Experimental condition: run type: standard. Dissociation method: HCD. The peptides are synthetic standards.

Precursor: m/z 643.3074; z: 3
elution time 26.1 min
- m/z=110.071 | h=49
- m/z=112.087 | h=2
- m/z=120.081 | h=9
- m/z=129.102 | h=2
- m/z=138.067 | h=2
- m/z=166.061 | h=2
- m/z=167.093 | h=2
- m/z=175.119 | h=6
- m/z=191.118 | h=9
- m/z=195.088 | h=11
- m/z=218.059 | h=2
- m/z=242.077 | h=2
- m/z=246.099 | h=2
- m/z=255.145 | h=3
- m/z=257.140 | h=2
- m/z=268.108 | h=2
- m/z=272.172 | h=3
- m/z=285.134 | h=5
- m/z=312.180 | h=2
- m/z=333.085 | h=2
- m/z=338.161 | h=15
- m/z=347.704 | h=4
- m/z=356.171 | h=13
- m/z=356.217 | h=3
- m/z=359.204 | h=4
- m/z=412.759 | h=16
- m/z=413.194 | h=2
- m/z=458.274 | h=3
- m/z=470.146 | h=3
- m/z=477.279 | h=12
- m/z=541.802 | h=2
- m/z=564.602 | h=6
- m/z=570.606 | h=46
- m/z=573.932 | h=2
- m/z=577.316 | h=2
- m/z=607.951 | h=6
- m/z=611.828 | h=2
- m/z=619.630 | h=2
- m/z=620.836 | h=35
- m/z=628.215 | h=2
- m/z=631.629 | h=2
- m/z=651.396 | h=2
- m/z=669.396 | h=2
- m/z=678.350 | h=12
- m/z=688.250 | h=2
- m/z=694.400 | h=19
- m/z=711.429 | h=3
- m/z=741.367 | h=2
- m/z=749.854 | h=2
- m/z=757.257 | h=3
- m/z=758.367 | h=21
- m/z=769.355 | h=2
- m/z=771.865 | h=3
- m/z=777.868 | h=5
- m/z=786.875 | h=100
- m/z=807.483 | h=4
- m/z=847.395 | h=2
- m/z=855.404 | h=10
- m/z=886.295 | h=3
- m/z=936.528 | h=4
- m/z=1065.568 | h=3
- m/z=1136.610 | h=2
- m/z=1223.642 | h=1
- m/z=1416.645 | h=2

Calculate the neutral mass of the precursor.
Multiplying (m/z − 1.00728) by 3 gives a neutral mass of 1926.900 Da.

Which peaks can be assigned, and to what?
110.071 [imm(H)]; 112.087 [imm(R-17)]; 120.081 [imm(F)]; 167.093 [int HG-28]; 175.119 [y1]; 191.118 [a2]; 195.088 [int HG]; 218.059 [int GC[Carbamidomethyl]]; 255.145 [y2-17]; 257.140 [int FH-28]; 272.172 [y2]; 285.134 [int FH]; 333.085 [int GC[Carbamidomethyl]D]; 338.161 [b3-18]; 347.704 [y6-17^2]; 356.171 [b3]; 356.217 [y6^2]; 359.204 [y3]; 412.759 [y7^2]; 413.194 [b4]; 458.274 [y4]; 470.146 [int HGC[Carbamidomethyl]D]; 477.279 [y8^2]; 541.802 [y9^2]; 570.606 [y15^3]; 577.316 [y10^2]; 611.828 [y11-18^2]; 619.630 [y16^3]; 620.836 [y11^2]; 678.350 [y12^2]; 688.250 [b6]; 694.400 [y6-17]; 711.429 [y6]; 749.854 [y13-17^2]; 758.367 [y13^2]; 777.868 [y14-18^2]; 786.875 [y14^2]; 807.483 [y7-17]; 855.404 [y15^2]; 936.528 [y8-17]; 1065.568 [y9-17]; 1136.610 [y10-17]; 1223.642 [y11-17]

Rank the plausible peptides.
AFHGC[Carbamidomethyl]DSAEELPRVSPR (prob. 99%)